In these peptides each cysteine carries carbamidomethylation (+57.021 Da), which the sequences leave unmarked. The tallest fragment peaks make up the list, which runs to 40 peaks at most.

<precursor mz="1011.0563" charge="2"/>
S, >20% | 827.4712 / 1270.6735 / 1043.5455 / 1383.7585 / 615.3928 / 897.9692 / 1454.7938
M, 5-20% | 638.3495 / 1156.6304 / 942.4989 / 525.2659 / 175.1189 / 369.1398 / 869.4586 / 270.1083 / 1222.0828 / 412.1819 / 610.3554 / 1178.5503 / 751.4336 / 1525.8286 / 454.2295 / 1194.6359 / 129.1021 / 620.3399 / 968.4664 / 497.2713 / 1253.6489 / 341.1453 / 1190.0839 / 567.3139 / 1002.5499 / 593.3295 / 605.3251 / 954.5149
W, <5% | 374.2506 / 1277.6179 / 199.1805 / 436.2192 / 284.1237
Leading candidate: LLGPDAAINLTDPDGALAKR
ID confidence: 99%
Intensity explained: 85% | Bond coverage: 14 of 19 | Protein: Dynactin subunit 2 (DCTN2, Q13561) | Protein positions: 157-176 | Order taken from the database: P4-D5, P13-D14, G15-L17, A18-K19
Peak assignments: 827.4712 [y8] | 1270.6735 [y12] | 1043.5455 [y10] | 1383.7585 [y13] | 615.3928 [y6] | 897.9692 [y18++] | 1454.7938 [y14] | 638.3495 [b7] | 1156.6304 [y11] | 942.4989 [y9] | 525.2659 [internal PDGALA] | 175.1189 [y1] | 869.4586 [y17++] | 270.1083 [internal GPD] | 610.3554 [a7] | 751.4336 [b8] | 1525.8286 [y15] | 454.2295 [internal PDGAL] | 1194.6359 [b12] | 620.3399 [b7-H2O] | 1253.6489 [y12-NH3] | 341.1453 [internal GPDA] | 567.3139 [b6] | 954.5149 [y19++] | 374.2506 [y3] | 199.1805 [a2] | 284.1237 [internal PDA]

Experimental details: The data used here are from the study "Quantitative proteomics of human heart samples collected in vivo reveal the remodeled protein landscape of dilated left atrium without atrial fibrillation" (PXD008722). Sample species: Homo sapiens. Recorded for this sample: material: right atrium biopsy; clinical group: mitral valve regurgitation; fraction: 1. Proteins were proteolysed with trypsin. The spectra come from Q Exactive, and fragmentation was by HCD.